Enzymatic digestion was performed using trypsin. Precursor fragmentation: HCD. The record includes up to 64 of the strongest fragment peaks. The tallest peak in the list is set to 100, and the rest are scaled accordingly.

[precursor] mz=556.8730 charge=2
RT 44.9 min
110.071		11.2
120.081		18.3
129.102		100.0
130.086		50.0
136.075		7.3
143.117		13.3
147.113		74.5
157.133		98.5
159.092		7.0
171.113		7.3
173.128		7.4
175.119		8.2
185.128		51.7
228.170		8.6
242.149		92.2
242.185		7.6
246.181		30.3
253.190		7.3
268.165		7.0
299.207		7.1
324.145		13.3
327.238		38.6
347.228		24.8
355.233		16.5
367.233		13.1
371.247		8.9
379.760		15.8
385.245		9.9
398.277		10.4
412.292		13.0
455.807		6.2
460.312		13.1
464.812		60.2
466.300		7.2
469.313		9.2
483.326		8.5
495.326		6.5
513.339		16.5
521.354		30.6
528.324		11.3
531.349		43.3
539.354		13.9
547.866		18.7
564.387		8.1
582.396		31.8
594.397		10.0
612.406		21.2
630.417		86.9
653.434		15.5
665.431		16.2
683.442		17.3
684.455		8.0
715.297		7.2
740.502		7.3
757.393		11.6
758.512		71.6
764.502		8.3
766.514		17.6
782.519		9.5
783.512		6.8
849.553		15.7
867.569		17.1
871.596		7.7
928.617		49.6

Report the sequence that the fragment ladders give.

Precursor: m/z 556.8730; charge: 2+; neutral mass: 1111.731 Da.

y series (read from the C-terminus; start 19.018, water plus a proton):
y1 147.113: +128.095 = K
y2 246.181: +99.068 = V
y3 347.228: +101.047 = T
y4 460.312: +113.084 = L/I
y5 531.349: +71.037 = A
y6 630.417: +99.068 = V
y7 758.512: +128.095 = K
y8 871.596: +113.084 = L/I
y9 928.617: +57.021 = G
Whole peptide (MH+) minus the last y ion: 184.12 = possibly A + L/I (order not shown)

b series, read from the N-terminus, starting from a proton (1.007):
b2 185.128: +184.121 = possibly A + L/I (order not shown)
b3 242.149: +57.021 = G
b4 355.233: +113.084 = L/I
b5 483.326: +128.093 = K
b6 582.396: +99.070 = V
b7 653.434: +71.038 = A
b8 766.514: +113.080 = L/I
b9 867.569: +101.055 = T
The whole peptide (MH+ - H2O) lies 227.16 above the last b ion, matching possibly K + V (order not shown)

So far the sequence reads [gap 184.121]GLKVALTVK, with masses in place of the unread parts. Each L may be isoleucine.

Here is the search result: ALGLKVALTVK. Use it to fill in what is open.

Gap 184.121 -> AL (184.121)
Whole peptide: calculated 1111.733 Da, measured 1111.731.

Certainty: near certain, 99%
Peak identities: 129.102 y1-H2O, 157.133 a2, 242.149 b3, 630.417 y6, 147.113 y1, 758.512 y7, 464.812 y9++, 185.128 b2, 130.086 y1-NH3, 928.617 y9, 531.349 y5, 327.238 a4, 582.396 b6, 521.354 y10++, 246.181 y2, 347.228 y3, 612.406 y6-H2O, 547.866 precursor-H2O++, 766.514 b8, 867.569 b9, 355.233 b4, 513.339 y5-H2O, 379.760 y7++, 849.553 b9-H2O, 653.434 b7, 143.117 LG-CO internal, 460.312 y4, 412.292 LGLK internal, 398.277 GLKV internal, 385.245 VALT internal, 371.247 y7-NH3++, 228.170 y2-H2O, 483.326 b5, 564.387 b6-H2O, 871.596 y8, 242.185 LK internal, 171.113 LG internal, 740.502 y7-H2O, 466.300 b5-NH3, 299.207 GLK internal, 455.807 y9-H2O++